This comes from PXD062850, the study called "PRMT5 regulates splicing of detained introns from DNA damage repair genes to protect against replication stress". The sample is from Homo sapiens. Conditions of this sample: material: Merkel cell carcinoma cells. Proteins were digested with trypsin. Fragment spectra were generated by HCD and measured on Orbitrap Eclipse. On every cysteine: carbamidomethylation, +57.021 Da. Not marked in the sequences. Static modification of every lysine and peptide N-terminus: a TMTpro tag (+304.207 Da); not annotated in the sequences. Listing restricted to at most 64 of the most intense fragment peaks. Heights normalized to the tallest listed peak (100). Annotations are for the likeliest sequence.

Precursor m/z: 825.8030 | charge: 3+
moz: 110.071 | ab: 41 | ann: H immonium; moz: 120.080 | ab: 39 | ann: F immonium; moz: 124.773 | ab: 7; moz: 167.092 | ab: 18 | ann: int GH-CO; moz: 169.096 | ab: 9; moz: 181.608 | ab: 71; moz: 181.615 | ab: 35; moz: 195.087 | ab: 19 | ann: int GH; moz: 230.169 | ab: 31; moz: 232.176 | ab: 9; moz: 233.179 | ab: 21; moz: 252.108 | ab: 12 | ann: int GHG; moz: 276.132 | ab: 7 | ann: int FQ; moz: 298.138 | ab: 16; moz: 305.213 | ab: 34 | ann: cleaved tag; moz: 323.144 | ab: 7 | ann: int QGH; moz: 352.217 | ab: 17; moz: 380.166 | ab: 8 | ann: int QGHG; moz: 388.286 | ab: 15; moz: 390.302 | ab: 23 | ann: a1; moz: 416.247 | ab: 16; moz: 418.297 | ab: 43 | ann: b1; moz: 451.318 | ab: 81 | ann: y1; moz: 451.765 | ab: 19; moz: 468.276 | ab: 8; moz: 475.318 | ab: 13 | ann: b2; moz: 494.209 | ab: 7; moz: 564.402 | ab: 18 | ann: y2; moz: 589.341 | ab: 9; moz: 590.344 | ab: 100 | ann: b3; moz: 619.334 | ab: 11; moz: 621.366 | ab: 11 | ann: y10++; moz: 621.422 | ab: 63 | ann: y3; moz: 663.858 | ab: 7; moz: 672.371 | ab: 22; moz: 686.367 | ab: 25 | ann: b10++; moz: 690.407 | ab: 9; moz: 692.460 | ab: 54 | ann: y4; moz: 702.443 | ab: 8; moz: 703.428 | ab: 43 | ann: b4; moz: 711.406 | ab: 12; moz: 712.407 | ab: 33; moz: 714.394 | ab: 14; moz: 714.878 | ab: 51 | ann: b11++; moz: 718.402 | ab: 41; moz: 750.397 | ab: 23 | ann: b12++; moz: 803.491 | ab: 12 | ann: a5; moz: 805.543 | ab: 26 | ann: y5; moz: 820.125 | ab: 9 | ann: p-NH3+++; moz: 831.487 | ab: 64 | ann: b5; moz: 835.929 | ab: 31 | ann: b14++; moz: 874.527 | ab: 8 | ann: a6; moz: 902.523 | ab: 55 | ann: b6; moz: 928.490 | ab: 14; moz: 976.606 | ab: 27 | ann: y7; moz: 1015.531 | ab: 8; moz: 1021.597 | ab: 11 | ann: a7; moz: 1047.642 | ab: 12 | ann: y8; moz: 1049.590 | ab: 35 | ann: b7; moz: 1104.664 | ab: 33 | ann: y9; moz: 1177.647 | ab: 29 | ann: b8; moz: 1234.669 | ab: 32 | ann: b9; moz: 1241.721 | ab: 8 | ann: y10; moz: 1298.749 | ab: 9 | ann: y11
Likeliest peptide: IGDLQAFQGHGAGNLAGLK (0.99)
Elemental formula: C98[13C]14H181N27[15N]4O31 | Calculated mass: 2474.3891 Da | Precursor error: -0.8 ppm | Explained intensity: 71% | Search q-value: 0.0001 | From protein: Amino acid transporter heavy chain SLC3A2 (SLC3A2, P08195) | Protein positions: 227-245 | Species: Homo sapiens | Neutral mass: 2474.387 Da | Order not fixed by the main ion series: G13-N14